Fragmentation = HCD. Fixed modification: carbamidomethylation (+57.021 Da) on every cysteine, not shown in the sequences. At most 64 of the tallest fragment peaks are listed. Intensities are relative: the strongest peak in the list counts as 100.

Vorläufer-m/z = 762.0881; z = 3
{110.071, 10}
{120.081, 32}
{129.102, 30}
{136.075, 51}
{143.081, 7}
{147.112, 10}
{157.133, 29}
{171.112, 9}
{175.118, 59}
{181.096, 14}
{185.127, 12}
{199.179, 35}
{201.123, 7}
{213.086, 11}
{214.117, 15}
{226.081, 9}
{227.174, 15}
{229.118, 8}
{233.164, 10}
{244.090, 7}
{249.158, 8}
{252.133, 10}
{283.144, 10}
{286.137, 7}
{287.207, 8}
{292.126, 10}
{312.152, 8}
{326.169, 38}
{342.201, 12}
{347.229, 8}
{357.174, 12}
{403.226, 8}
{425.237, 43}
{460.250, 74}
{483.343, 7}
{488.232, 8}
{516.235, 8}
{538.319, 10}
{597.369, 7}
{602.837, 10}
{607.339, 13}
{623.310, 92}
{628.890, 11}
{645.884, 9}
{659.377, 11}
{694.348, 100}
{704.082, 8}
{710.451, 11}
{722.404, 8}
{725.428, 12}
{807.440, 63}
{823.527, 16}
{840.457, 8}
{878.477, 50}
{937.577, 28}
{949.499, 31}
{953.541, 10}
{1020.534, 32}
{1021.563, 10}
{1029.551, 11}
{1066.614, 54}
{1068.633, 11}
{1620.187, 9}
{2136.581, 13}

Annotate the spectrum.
{"175.12": "y1 +R", "403.23": "y3 +LD", "460.25": "y4 +G", "623.31": "y5 +Y", "694.35": "y6 +A", "807.44": "y7 +I", "878.48": "y8 +A", "949.50": "y9 +A", "1020.53": "y10 +A", "229.12": "b2 +LN[Deamidated]", "597.37": "b5 +VLR", "710.45": "b6 +I", "823.53": "b7 +I", "937.58": "b8 +N", "1066.61": "b9 +E", "659.38": "b12-H2O^2", "201.12": "a2", "143.08": "internal AA", "157.13": "internal AI-CO", "171.11": "internal GL", "185.13": "internal AI", "199.18": "internal II-CO", "214.12": "internal AAA", "226.08": "internal NE-H2O", "227.17": "internal II", "244.09": "internal NE", "286.14": "internal GLD", "292.13": "internal AYG", "357.17": "internal INE", "136.08": "immonium Y"}

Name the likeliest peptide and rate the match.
{"LN[Deamidated]VLRIINEPTAAAIAYGLDR": "almost certain, 98%"}

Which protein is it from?
Heat shock 70 kDa protein 1A (HSPA1A, P0DMV8), residues 167 to 187 (shared; other genes: 2).

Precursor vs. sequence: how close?
The mass error is -7.1 ppm, as the calculated m/z is 762.0935.